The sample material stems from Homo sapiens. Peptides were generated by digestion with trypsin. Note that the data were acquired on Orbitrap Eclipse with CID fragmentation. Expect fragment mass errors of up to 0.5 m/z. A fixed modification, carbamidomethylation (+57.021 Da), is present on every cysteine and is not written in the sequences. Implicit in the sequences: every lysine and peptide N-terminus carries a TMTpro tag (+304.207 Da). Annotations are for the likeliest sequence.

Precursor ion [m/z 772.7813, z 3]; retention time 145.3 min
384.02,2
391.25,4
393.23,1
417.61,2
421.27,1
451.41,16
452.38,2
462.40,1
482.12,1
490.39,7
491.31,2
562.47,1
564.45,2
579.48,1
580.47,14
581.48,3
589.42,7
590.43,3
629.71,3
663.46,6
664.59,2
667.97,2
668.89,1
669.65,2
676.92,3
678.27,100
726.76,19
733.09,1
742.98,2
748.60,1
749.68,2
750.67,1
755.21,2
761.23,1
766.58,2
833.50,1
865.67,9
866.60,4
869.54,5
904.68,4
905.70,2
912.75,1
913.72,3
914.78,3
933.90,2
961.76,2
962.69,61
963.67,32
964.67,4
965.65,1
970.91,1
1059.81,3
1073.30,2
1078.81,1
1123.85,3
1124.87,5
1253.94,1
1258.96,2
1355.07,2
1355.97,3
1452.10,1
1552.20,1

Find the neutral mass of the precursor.
From (m/z − 1.00728) × 3 we get 2315.322 Da.

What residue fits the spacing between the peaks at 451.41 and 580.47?
They sit 129.06 apart, and that matches glutamate (E) (residue mass 129.04).

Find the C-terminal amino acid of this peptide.
K, lysine.

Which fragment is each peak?
451.41  y1
580.47  y2
865.67  y4
629.71  y8++
678.27  y9++
564.45  b2
663.46  b3
962.69  b6
1059.81  b7
676.92  b10++
726.76  b11++
667.97  b10-H2O++
452.38  y1 isotope
581.48  y2 isotope
664.59  b3 isotope
866.60  y4 isotope
963.67  b6 isotope

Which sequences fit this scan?
CVVLGEPPPVVVWEK
How sure: high, 99%
Could also be: none in contention

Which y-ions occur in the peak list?
y1, y2, y4, y8 and y9.